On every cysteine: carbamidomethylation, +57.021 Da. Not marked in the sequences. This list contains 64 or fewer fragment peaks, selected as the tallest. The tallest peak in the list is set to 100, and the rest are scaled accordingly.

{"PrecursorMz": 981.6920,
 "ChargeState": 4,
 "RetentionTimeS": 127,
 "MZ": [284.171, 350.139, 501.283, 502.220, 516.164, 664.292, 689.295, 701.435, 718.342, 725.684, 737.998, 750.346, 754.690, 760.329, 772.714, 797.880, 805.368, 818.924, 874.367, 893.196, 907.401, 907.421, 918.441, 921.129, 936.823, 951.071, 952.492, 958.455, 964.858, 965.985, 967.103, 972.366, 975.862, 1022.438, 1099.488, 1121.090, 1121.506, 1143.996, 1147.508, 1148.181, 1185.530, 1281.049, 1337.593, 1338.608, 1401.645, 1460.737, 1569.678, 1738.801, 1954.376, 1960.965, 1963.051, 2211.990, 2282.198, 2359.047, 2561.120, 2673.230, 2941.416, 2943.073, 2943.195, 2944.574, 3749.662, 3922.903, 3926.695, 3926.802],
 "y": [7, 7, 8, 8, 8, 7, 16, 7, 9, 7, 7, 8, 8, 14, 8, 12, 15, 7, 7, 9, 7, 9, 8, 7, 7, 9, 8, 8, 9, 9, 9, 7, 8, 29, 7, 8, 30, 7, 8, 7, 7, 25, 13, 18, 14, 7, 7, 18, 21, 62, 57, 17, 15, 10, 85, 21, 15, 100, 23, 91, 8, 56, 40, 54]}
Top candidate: ANNALFHSDTVQTMAHMNLDFSDIQVDFASCSAHK with an M+1 precursor
ID confidence: 0.75
Could also be: ANNALFHSDTVQTMAHMNLDFSDIQ[+0.9840]VDFASCSAHK (prob. 0.15)
Either deamidation, or the instrument picked a heavier isotope.
Measured neutral mass: 3922.739 Da (M+1 peak)
Fragment assignments (first sequence): y2 284.171, y6 689.295, b20 3+ 737.998, y7 760.329, y8 907.401, y9 1022.438, y10 1121.506, b23 2+ 1281.049, b24 2+ 1337.593, b25 2+ 1401.645, y28-NH3 2+ 1569.678, b16 1738.801, b20 2211.990, b21 2359.047, b23 2561.120

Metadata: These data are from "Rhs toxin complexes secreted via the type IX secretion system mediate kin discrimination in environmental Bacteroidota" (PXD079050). The specimen is from Chryseobacterium nematophagum. Sample details: material: culture supernatant (secreted proteins); time: overnight culture; extract: TCA precipitation. The protein sample was treated with trypsin for digestion. Spectra were acquired on timsTOF HT.